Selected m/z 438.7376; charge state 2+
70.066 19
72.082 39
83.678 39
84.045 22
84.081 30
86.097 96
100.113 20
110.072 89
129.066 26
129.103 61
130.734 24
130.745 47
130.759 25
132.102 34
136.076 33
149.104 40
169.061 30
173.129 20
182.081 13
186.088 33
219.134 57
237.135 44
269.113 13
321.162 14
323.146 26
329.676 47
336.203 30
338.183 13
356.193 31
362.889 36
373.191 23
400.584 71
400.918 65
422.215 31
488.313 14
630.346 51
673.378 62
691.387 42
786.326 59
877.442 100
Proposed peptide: GQHVVHSL, 0.99
Modifications: none | Calculated monoisotopic mass: 875.4613 Da | Mass error: -0.8 ppm | Matched intensity: 49% | Bond coverage: 6 of 7 | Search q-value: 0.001 | Protein match: Intermembrane lipid transfer protein VPS13B (VPS13B, Q7Z7G8) | Protein positions: 2602-2609 | Precursor neutral mass: 875.461 Da
Annotated peaks:
  72.082 imm. V
  84.045 imm. Q-NH3
  86.097 imm. L/I
  110.072 imm. H
  132.102 y1
  169.061 b2-NH3
  186.088 b2
  219.134 y2
  237.135 internal HV
  321.162 b6-NH3++
  323.146 b3
  329.676 b6++
  336.203 internal HVV
  338.183 y3-H2O
  356.193 y3
  373.191 b7++
  422.215 b4
  673.378 y6-H2O
  691.387 y6

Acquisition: This one is from Homo sapiens. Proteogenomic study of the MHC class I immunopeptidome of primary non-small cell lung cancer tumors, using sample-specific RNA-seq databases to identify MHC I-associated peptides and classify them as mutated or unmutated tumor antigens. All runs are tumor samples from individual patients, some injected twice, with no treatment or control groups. The sample: material: lung tumor tissue; clinical group: non-small cell lung carcinoma; extract: MHC class I immunoprecipitation (W6/32), eluted peptides. No protease was used to prepare these peptides. The experiment used orbitrap as its mass spectrometer.